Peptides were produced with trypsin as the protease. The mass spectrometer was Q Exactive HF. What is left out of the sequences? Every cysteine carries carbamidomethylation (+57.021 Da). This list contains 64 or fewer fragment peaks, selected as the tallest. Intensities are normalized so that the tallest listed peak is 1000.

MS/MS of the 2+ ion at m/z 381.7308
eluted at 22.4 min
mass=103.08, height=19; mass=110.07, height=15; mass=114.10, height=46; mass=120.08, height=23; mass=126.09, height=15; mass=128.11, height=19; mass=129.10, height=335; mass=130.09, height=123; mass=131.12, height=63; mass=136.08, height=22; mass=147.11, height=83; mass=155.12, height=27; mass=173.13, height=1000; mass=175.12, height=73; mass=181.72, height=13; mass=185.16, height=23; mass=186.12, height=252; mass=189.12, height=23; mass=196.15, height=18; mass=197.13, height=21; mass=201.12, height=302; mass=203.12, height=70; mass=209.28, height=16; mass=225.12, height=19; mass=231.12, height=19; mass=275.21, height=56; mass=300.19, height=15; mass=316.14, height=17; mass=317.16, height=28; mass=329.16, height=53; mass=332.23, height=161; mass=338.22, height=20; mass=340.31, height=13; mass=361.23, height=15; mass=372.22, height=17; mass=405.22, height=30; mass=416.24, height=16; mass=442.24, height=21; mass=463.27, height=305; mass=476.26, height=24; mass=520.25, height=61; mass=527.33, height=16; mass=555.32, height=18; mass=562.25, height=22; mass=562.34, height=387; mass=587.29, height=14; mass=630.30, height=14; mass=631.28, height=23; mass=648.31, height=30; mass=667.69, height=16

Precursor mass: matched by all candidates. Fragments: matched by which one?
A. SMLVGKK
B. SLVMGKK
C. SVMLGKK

Option B: SLVMGKK.

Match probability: 99%
Annotated peaks: 173.13 -> a2 | 562.34 -> y5 | 129.10 -> y1-H2O | 463.27 -> y4 | 201.12 -> b2 | 186.12 -> GK internal | 332.23 -> y3 | 130.09 -> y1-NH3 | 147.11 -> y1 | 203.12 -> VM-CO internal | 275.21 -> y2 | 317.16 -> MGK internal | 338.22 -> y6++ | 231.12 -> VM internal | 300.19 -> b3